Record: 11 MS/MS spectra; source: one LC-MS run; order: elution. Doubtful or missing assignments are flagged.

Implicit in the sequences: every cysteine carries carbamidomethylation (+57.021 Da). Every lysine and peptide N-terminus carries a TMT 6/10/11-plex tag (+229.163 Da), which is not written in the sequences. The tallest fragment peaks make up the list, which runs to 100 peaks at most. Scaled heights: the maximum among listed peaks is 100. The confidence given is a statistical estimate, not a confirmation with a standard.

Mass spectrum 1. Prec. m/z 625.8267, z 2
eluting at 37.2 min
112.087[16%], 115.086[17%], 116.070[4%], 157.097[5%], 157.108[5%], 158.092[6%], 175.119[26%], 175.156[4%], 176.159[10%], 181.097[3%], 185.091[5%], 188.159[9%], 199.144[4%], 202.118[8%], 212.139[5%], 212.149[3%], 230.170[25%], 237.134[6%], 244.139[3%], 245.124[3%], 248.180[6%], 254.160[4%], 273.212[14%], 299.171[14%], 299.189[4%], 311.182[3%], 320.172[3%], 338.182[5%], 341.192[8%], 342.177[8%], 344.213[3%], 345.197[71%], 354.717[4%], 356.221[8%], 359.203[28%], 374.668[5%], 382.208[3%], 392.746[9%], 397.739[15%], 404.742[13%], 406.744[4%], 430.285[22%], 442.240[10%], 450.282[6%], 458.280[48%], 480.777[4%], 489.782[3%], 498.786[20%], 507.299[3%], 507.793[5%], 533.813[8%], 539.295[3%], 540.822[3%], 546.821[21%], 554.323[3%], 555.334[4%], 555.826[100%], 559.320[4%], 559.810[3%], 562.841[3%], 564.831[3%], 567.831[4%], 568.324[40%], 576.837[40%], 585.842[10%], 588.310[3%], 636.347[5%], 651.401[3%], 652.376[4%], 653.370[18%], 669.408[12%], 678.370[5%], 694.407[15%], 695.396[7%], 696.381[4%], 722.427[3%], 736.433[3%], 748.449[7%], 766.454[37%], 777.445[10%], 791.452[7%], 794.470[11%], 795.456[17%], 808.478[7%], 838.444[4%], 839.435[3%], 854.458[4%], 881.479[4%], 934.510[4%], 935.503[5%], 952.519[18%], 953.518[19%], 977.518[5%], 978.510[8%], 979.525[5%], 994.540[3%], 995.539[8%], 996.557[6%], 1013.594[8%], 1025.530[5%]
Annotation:
175.12 → y1
359.20 → y3
345.20 → b1
458.28 → b2
555.33 → b3
356.22 → b4^2
157.11 → y1-H2O
158.09 → y1-NH3
244.14 → y2-H2O
245.12 → y2-NH3
341.19 → y3-H2O
342.18 → y3-NH3
442.24 → y4-H3PO4
695.40 → y6-H3PO4
808.48 → y7-H3PO4
404.74 → y7-H3PO4^2
694.41 → b4-NH3
794.47 → b5-H3PO4
397.74 → b5-H3PO4^2
489.78 → b7-H3PO4^2
430.29 → a2
576.84 → precursor-H3PO4^2
112.09 → immonium R-NH3
230.17 → cleaved tag
Call: DIPRT(ph)PSR - 98%
Matched intensity: 38% | From protein: Serine/arginine repetitive matrix protein 2 (SRRM2, Q9UQ35) | Neutral mass: 1249.639 Da

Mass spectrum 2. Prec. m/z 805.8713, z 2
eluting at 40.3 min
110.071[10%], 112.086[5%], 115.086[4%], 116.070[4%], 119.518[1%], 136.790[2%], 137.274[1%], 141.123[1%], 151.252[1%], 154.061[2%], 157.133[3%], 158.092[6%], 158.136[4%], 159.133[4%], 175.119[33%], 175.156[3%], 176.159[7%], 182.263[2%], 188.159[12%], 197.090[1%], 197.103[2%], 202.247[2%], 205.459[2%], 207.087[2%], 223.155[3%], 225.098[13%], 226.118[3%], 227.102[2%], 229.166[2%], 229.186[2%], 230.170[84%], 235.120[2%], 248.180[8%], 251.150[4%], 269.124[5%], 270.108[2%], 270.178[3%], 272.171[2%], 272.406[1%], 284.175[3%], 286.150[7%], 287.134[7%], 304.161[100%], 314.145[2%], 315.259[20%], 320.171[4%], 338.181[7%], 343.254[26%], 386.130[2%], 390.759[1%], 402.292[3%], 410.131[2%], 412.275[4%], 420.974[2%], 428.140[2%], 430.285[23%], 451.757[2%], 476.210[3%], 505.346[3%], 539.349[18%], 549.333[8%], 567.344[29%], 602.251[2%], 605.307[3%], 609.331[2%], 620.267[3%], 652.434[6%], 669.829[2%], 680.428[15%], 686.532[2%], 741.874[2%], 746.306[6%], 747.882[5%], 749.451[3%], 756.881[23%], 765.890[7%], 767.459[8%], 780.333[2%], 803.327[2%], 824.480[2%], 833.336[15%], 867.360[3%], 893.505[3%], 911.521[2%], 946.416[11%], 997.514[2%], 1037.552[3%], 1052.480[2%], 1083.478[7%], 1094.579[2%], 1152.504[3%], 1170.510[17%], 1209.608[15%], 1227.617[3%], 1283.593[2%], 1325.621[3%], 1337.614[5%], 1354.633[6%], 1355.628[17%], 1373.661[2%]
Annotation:
175.12 → y1
304.16 → y2
476.21 → y4
620.27 → y6
343.25 → b1
430.29 → b2
567.34 → b3
680.43 → b4
767.46 → b5
824.48 → b6
158.09 → y1-NH3
286.15 → y2-H2O
287.13 → y2-NH3
602.25 → y6-H2O
746.31 → y8-H3PO4
833.34 → y9-H3PO4
946.42 → y10-H3PO4
1083.48 → y11-H3PO4
1170.51 → y12-H3PO4
412.28 → b2-H2O
549.33 → b3-H2O
749.45 → b5-H2O
893.51 → b7-H3PO4
1037.55 → b9-H3PO4
1094.58 → b10-H3PO4
1209.61 → b11-H3PO4
605.31 → b11-H3PO4^2
669.83 → b12-H3PO4^2
315.26 → a1
402.29 → a2
539.35 → a3
652.43 → a4
756.88 → precursor-H3PO4^2
197.10 → int SH-CO
207.09 → int SH-H2O
223.16 → int HL-CO
225.10 → int SH
251.15 → int HL
320.17 → int SHL-H2O
338.18 → int SHL
110.07 → immonium H
112.09 → immonium R-NH3
230.17 → cleaved tag
Call: ISHLSGS(ph)GSGDER - 55%; alternatively ISHLSGSGS(ph)GDER - 40%
From protein: RNA-binding protein 15 (RBM15, Q96T37) | Neutral mass: 1609.728 Da

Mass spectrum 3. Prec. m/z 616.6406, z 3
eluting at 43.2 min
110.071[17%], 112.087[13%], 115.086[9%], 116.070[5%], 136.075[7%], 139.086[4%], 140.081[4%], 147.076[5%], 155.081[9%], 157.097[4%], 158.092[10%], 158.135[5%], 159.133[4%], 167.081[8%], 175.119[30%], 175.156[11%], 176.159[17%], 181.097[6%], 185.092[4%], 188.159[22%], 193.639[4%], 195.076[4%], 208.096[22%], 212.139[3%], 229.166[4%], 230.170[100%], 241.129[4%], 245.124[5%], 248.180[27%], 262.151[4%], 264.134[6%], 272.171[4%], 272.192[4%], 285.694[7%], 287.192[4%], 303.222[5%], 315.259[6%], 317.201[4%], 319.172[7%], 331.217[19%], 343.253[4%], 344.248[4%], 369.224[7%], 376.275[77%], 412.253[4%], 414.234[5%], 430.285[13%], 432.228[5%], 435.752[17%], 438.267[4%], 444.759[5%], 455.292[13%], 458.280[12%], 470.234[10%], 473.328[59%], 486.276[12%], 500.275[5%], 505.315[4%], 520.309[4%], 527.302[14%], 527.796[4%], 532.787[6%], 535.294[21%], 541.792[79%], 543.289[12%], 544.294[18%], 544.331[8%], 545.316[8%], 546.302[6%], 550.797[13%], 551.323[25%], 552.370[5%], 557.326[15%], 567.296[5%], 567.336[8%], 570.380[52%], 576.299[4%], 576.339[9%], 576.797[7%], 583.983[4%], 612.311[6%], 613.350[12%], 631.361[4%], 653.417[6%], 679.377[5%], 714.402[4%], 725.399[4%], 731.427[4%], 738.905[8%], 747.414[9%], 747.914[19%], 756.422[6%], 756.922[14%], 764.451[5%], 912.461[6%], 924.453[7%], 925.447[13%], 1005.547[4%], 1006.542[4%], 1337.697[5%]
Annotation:
376.28 → y1
473.33 → y2
570.38 → y3
285.69 → y3^2
331.22 → b1
430.29 → b2
544.33 → b3
552.37 → y3-H2O
653.42 → y4-H3PO4
520.31 → y7-H3PO4^2
527.30 → b3-NH3
613.35 → b4-H3PO4
714.40 → b5-H3PO4
435.75 → b6-H3PO4^2
500.28 → b7-H3PO4^2
303.22 → a1
583.98 → precursor-H3PO4^3
924.45 → precursor^2
112.09 → immonium R-NH3
230.17 → cleaved tag
Call: TVNS(ph)TRET(ph)PPK - 60%; alternatively TVNST(ph)RET(ph)PPK - 40%
From protein: Heterochromatin protein 1-binding protein 3 (HP1BP3, Q5SSJ5) | Neutral mass: 1846.900 Da

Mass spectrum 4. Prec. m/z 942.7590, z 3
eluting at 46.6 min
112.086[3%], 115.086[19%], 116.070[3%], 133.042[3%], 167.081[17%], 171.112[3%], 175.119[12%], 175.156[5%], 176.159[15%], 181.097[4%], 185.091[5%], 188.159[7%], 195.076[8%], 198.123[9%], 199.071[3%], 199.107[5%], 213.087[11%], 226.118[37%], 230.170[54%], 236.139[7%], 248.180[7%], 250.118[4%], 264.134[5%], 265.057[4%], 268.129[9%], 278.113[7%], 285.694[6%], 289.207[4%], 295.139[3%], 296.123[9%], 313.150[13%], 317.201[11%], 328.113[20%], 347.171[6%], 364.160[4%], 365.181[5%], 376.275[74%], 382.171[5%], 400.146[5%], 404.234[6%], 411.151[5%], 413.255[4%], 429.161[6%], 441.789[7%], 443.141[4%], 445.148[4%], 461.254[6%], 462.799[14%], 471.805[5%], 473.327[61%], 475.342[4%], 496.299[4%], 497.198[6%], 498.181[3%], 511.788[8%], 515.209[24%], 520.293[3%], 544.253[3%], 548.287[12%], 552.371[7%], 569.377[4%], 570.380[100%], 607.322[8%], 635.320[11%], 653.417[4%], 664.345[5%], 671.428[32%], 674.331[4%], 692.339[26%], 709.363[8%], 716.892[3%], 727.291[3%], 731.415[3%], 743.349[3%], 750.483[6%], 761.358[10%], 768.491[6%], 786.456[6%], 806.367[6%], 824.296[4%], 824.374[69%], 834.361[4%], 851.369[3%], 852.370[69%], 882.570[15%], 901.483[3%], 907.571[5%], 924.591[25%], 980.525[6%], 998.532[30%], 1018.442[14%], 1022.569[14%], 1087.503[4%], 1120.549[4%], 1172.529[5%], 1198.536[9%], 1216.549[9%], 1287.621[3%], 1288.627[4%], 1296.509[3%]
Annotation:
376.28 → y1
473.33 → y2
570.38 → y3
285.69 → y3^2
671.43 → y4
786.46 → y5
901.48 → y6
998.53 → y7
1287.62 → y10
317.20 → b1
404.23 → b2
461.25 → b3
548.29 → b4
635.32 → b5
692.34 → b6
852.37 → b7
552.37 → y3-H2O
653.42 → y4-H2O
980.53 → y7-H2O
674.33 → b6-H2O
834.36 → b7-H2O
1018.44 → b9-H3PO4
1216.55 → b11-H3PO4
1296.51 → b11-H2O
289.21 → a1
520.29 → a4
607.32 → a5
664.35 → a6
824.37 → a7
171.11 → int PT-CO
181.10 → int PT-H2O
185.09 → int DP-CO
198.12 → int PQ-CO
199.11 → int PT
213.09 → int DP
226.12 → int PQ
265.06 → int PS(ph)
295.14 → int PQS-H2O
313.15 → int PQS
328.11 → int DPD
429.16 → int PDDT
443.14 → int DPDD
515.21 → int PQSSD
133.04 → immonium C(cam)
230.17 → cleaved tag
1288.63 → y10 iso1
Call: SSGSSGCPS(ph)PTPQSSDPDDTPPK - 90%; alternatively SSGSSGCPSPT(ph)PQSSDPDDTPPK - 10%
Matched intensity: 68% | From protein: Chromobox protein homolog 6 (CBX6, O95503) | Neutral mass: 2825.255 Da

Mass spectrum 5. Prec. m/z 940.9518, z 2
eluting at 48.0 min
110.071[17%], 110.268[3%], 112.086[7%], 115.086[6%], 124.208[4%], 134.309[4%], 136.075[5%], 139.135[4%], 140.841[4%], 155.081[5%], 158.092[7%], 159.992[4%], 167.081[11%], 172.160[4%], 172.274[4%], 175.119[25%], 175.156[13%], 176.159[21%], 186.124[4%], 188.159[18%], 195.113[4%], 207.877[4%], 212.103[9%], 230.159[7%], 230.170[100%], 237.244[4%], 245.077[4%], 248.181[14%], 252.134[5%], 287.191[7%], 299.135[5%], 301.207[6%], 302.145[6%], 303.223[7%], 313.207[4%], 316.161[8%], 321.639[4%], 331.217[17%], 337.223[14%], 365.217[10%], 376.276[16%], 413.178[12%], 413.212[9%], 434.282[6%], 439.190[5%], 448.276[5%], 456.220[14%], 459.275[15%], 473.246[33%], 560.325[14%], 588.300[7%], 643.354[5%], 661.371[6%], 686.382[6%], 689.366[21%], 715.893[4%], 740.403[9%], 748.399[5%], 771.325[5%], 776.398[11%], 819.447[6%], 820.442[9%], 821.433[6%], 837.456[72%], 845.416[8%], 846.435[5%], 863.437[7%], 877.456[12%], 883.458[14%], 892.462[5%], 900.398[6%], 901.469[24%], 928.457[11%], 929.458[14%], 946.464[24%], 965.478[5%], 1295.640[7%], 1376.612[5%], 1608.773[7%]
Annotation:
175.12 → y1
473.25 → y5
643.35 → y7
740.40 → y8
837.46 → y9
331.22 → b1
459.28 → b2
560.33 → b3
689.37 → b4
776.40 → b5
863.44 → b6
158.09 → y1-NH3
302.15 → y3-NH3
456.22 → y5-NH3
819.45 → y9-H2O
845.42 → b6-H2O
946.46 → b7-H3PO4
303.22 → a1
661.37 → a4
748.40 → a5
212.10 → int PGG
252.13 → int PPG
299.14 → int PGGS
365.22 → int PPGI
112.09 → immonium R-NH3
230.17 → cleaved tag
Call: TQTESST(ph)PPGIPGGSR - 90%; alternatively TQTESS(ph)TPPGIPGGSR - 5%
Matched intensity: 52% | Neutral mass: 1879.889 Da

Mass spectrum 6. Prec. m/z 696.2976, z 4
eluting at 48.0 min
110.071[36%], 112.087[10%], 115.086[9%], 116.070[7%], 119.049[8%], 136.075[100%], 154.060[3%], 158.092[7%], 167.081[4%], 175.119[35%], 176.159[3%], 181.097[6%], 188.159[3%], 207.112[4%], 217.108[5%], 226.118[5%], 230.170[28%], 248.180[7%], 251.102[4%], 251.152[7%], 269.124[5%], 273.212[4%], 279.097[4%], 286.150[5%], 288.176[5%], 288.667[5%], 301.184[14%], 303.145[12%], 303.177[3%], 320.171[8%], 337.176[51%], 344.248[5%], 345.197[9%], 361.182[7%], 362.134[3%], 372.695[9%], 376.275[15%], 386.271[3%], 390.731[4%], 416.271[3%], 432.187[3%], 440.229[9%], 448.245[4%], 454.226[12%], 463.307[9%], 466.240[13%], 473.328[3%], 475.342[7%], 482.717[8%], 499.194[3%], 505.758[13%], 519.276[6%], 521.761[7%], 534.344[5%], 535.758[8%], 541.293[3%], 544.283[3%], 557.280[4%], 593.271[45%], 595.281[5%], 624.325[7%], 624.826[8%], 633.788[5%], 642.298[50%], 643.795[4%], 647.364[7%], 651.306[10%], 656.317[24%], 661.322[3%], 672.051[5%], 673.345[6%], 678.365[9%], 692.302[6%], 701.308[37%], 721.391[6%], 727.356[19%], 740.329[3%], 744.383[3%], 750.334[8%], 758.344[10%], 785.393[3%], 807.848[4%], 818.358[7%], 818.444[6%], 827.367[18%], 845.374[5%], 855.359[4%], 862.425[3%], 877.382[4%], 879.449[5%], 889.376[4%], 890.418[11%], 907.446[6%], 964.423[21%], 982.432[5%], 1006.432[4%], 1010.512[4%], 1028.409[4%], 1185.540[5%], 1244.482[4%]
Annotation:
175.12 → y1
303.18 → y2
466.24 → y3
595.28 → y4
758.34 → y5
345.20 → b1
251.15 → b2^2
673.35 → b4
337.18 → b4^2
744.38 → b5
372.70 → b5^2
907.45 → b6
454.23 → b6^2
535.76 → b7^2
1185.54 → b8
593.27 → b8^2
643.80 → b9^2
701.31 → b10^2
158.09 → y1-NH3
286.15 → y2-NH3
740.33 → y5-H2O
827.37 → y6-H3PO4
964.42 → y7-H3PO4
482.72 → y7-H3PO4^2
642.30 → y9-H3PO4^2
750.33 → y11-H3PO4^2
807.85 → y12-H3PO4^2
889.38 → y13-H3PO4^2
1006.43 → y15-H3PO4^2
541.29 → b3-NH3
656.32 → b4-NH3
727.36 → b5-NH3
890.42 → b6-NH3
692.30 → b10-H2O^2
879.45 → a6
251.10 → int YD-CO
279.10 → int YD
320.17 → int YR
110.07 → immonium H
112.09 → immonium R-NH3
136.08 → immonium Y
230.17 → cleaved tag
Call: DRGDAYYDTDYRHS(ph)YEYQR - 99%
Matched intensity: 66% | From protein: Dual specificity protein kinase CLK2 (CLK2, P49760) | Neutral mass: 2781.161 Da

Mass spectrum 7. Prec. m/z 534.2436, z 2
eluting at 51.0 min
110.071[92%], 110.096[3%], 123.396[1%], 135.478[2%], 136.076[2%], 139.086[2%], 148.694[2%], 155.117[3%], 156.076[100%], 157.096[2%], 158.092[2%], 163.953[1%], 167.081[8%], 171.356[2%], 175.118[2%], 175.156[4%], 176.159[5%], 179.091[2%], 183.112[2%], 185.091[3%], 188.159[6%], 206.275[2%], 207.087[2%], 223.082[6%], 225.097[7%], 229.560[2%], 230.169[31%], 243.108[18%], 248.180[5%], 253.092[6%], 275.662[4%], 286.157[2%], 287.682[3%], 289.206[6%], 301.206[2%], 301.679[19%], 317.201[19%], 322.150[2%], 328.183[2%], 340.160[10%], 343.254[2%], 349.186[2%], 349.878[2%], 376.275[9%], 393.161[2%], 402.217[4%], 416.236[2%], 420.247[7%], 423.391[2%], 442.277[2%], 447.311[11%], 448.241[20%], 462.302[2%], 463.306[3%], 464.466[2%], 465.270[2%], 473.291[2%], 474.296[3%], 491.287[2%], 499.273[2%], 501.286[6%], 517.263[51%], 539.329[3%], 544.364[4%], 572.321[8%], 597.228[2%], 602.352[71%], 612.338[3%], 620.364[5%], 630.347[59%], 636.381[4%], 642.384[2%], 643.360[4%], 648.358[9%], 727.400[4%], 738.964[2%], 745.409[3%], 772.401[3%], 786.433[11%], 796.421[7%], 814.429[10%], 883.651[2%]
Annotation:
156.08 → y1
243.11 → y2
340.16 → y3
317.20 → b1
448.24 → b2
225.10 → y2-H2O
322.15 → y3-H2O
517.26 → b3-H3PO4
597.23 → b3-H2O
630.35 → b4-H3PO4
727.40 → b5-H3PO4
814.43 → b6-H3PO4
289.21 → a1
420.25 → a2
157.10 → int PS-CO
167.08 → int PS-H2O
185.09 → int PS
110.07 → immonium H
230.17 → cleaved tag
Call: SMS(ph)LPSH - 98%
Matched intensity: 61% | From protein: Transmembrane gamma-carboxyglutamic acid protein 4 (PRRG4, Q9BZD6) | Neutral mass: 1066.473 Da

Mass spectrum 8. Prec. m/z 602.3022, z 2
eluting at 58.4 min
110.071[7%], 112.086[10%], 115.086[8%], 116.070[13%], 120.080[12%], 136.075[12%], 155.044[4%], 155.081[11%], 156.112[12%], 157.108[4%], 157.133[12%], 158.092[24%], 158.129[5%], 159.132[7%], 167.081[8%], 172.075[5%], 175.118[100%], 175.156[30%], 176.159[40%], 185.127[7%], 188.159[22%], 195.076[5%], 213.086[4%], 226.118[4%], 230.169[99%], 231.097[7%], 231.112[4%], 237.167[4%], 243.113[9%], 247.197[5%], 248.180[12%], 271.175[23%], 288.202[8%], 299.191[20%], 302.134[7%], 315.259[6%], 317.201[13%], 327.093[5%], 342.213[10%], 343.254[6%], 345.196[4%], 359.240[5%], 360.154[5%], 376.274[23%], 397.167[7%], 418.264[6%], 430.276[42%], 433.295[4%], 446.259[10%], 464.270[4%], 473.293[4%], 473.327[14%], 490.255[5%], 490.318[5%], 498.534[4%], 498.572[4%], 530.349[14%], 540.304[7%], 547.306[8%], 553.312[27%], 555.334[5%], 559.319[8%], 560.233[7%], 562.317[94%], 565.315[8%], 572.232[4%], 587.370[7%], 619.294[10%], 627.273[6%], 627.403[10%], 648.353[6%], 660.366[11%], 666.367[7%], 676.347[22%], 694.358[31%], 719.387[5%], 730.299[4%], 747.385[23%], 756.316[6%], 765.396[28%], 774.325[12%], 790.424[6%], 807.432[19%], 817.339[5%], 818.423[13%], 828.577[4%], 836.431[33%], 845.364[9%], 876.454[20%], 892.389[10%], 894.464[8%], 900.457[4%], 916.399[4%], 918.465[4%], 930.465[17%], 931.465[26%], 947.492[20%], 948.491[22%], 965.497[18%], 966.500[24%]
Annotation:
175.12 → y1
288.20 → y2
359.24 → y3
430.28 → y4
559.32 → y5
660.37 → y6
807.43 → y7
397.17 → b1
774.33 → b4
845.36 → b5
916.40 → b6
157.11 → y1-H2O
158.09 → y1-NH3
271.18 → y2-NH3
342.21 → y3-NH3
446.26 → b2-H3PO4
547.31 → b3-H3PO4
627.27 → b3-H2O
676.35 → b4-H3PO4
756.32 → b4-H2O
747.39 → b5-H3PO4
818.42 → b6-H3PO4
553.31 → precursor-H3PO4^2
302.13 → int TEA
112.09 → immonium R-NH3
120.08 → immonium F
230.17 → cleaved tag
Call: S(ph)FTEAAIR - 99%
Matched intensity: 38% | From protein: Afadin- and alpha-actinin-binding protein (SSX2IP, Q9Y2D8) | Neutral mass: 1202.590 Da

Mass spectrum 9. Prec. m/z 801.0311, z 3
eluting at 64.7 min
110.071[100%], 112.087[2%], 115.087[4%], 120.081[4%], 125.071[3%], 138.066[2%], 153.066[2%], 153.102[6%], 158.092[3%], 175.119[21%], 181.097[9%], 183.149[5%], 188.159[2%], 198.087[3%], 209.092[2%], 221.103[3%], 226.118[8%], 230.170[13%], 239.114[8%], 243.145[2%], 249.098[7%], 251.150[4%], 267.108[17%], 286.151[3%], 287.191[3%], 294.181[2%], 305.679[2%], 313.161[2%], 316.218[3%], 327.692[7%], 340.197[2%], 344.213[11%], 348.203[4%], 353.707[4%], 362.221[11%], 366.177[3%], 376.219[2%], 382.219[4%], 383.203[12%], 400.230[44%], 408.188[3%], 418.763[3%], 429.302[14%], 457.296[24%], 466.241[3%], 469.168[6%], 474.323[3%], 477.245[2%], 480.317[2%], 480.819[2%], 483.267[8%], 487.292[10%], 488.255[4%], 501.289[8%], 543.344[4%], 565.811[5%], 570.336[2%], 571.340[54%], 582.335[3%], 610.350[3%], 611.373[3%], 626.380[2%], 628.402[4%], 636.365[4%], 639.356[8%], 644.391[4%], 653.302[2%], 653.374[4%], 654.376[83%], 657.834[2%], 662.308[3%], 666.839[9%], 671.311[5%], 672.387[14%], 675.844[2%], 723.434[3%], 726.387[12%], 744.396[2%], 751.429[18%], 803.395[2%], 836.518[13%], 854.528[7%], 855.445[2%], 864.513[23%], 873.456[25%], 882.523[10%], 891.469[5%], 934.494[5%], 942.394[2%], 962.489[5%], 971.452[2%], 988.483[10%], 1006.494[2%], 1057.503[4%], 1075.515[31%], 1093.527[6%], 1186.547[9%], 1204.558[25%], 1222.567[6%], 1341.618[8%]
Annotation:
175.12 → y1
400.23 → y3
287.19 → b1
344.21 → b2
457.30 → b3
571.34 → b4
962.49 → b7
158.09 → y1-NH3
286.15 → y2-NH3
382.22 → y3-H2O
383.20 → y3-NH3
483.27 → y4-H3PO4
582.34 → y5-H3PO4
662.31 → y5-H2O
639.36 → y6-H3PO4
726.39 → y7-H3PO4
873.46 → y8-H3PO4
988.48 → y9-H3PO4
1075.52 → y10-H3PO4
1204.56 → y11-H3PO4
1341.62 → y12-H3PO4
671.31 → y12-H3PO4^2
654.38 → b5-H3PO4
751.43 → b6-H3PO4
864.51 → b7-H3PO4
501.29 → b8-H3PO4^2
565.81 → b9-H3PO4^2
666.84 → b11-H3PO4^2
316.22 → a2
429.30 → a3
543.34 → a4
934.49 → a7
226.12 → int PQ
239.11 → int HE-CO
249.10 → int HE-H2O
251.15 → int LH
267.11 → int HE
348.20 → int PLH
469.17 → int HESD
477.25 → int PLHE
110.07 → immonium H
112.09 → immonium R-NH3
120.08 → immonium F
230.17 → cleaved tag
Call: GGLNT(ph)PLHESDFSGVT(ph)PQR - 99%
Matched intensity: 74% | From protein: Cell division cycle 5-like protein (CDC5L, Q99459) | Neutral mass: 2400.071 Da

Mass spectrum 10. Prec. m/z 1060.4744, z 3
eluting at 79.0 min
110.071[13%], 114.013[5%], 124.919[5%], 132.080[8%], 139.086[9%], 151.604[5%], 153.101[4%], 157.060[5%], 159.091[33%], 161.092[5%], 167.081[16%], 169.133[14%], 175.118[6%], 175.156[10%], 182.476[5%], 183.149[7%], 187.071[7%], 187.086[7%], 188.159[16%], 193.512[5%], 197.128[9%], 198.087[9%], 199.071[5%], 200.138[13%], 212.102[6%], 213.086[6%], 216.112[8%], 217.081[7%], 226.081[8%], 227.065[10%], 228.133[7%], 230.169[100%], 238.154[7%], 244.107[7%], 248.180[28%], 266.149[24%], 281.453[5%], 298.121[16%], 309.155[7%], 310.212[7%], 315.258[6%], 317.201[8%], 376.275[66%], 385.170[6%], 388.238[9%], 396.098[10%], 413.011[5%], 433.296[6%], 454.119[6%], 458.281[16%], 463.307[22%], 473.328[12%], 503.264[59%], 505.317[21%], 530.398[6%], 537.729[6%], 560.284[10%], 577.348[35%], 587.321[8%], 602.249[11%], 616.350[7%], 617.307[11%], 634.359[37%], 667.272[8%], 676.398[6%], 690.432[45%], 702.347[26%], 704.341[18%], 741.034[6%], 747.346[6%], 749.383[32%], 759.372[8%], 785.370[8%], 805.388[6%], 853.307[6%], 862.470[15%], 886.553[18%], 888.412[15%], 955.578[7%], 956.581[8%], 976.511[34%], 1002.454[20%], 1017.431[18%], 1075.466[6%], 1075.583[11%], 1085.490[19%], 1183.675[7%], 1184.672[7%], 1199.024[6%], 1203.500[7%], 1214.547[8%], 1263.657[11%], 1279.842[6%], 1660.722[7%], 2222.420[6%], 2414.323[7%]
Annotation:
376.28 → y1
463.31 → y2
577.35 → y3
690.43 → y4
886.55 → y6
458.28 → b2
587.32 → b3
702.35 → b4
759.37 → b5
888.41 → b6
1002.45 → b7
955.58 → y7-H3PO4
1183.68 → y9-H3PO4
1085.49 → b8-H2O
315.26 → a1
310.21 → int PVL
396.10 → int PMS(ph)
230.17 → cleaved tag
956.58 → y7-H3PO4 iso1
1184.67 → y9-H3PO4 iso1
Call: IDEDGENTQIEDT(ph)EPMS(ph)PVLNSK - 65%; alternatively IDEDGENT(ph)QIEDTEPMS(ph)PVLNSK - 35%
From protein: TP53-binding protein 1 (TP53BP1, Q12888) | Neutral mass: 3178.401 Da

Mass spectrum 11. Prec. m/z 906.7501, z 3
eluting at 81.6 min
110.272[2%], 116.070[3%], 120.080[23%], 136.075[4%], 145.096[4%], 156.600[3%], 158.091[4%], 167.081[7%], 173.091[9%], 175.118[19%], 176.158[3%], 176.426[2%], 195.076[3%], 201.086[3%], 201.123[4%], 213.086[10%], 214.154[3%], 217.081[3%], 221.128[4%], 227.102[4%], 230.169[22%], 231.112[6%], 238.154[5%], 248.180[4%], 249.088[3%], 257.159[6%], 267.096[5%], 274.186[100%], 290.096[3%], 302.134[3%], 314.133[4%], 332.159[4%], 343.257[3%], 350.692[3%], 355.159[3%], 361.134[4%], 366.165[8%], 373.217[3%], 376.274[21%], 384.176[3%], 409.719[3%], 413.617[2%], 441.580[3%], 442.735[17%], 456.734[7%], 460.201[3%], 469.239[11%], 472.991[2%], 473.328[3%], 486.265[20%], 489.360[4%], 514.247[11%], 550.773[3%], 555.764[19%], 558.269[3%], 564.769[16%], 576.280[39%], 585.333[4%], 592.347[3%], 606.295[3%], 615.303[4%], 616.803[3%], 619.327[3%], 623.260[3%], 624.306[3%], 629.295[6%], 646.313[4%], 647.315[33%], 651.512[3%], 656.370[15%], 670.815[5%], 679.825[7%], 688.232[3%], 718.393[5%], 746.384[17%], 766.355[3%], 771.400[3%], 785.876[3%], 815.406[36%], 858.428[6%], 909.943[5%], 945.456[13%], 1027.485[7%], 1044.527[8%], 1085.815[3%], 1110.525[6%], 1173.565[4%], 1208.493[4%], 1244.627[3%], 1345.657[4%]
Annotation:
175.12 → y1
274.19 → y2
486.27 → y4
585.33 → y5
656.37 → y6
771.40 → y7
858.43 → y8
945.46 → y9
1044.53 → y10
1173.57 → y11
1345.66 → y13
576.28 → b4
647.32 → b5
746.38 → b6
158.09 → y1-NH3
257.16 → y2-NH3
469.24 → y4-NH3
558.27 → b4-H2O
815.41 → b7-H3PO4
1027.49 → b9-H3PO4
1208.49 → b10-H2O
718.39 → a6
145.10 → int TA-CO
173.09 → int TA
201.09 → int AE
213.09 → int PD
217.08 → int DT
290.10 → int SSD
302.13 → int TAE
314.13 → int PDT
361.13 → int SSDA
120.08 → immonium F
230.17 → cleaved tag
Call: GSSDAVS(ph)PDTFTAEVSSDAVPDVR - 99%
Matched intensity: 62% | From protein: Cell division cycle-associated protein 2 (CDCA2, Q69YH5) | Neutral mass: 2717.228 Da

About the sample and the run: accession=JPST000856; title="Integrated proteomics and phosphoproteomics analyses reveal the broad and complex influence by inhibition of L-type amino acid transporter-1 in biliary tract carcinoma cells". Derived from Homo sapiens. Sample conditions: strain: KKU-213; material: biliary tract cancer cells; extract: IMAC phosphopeptide enrichment. Protease used: trypsin. Instrument of acquisition: Q Exactive.